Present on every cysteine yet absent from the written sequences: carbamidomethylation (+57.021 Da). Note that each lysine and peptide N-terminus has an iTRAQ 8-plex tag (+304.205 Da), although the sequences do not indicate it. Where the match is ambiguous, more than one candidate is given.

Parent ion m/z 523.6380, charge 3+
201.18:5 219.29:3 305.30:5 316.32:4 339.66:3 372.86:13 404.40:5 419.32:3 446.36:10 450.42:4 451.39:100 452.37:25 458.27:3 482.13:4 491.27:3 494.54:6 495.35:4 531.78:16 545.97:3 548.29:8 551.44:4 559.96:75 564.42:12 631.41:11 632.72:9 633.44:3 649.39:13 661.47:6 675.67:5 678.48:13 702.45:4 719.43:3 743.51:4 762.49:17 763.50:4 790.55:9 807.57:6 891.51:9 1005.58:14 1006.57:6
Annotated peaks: [(451.39, "y1"), (564.42, "y2"), (678.48, "y3"), (339.66, "y3^2"), (807.57, "y4"), (404.40, "y4^2"), (419.32, "b1"), (548.29, "b2"), (649.39, "b3"), (762.49, "b4"), (891.51, "b5"), (446.36, "b5^2"), (1005.58, "b6"), (559.96, "b7^2"), (661.47, "y3-17"), (790.55, "y4-17"), (631.41, "b3-18"), (372.86, "b4-18^2"), (452.37, "y1 iso1"), (763.50, "b4 iso1"), (1006.57, "b6 iso1")]
ID: NETLENLK (99%)
Molecular formula: C54[13C]14H117N17[15N]2O22
Calculated monoisotopic mass: 1567.9031 Da
Explained intensity: 80%
Backbone bonds with an ion: 7 of 7
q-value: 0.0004

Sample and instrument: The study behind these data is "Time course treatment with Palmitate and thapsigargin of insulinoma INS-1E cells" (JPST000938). The material is from Rattus rattus. Conditions of this sample: material: INS-1E insulinoma cells; strain: INS-1E. Protease: trypsin. Fragment spectra were generated by CID and measured on LTQ Orbitrap Velos. Fragment tolerance: 0.5 m/z.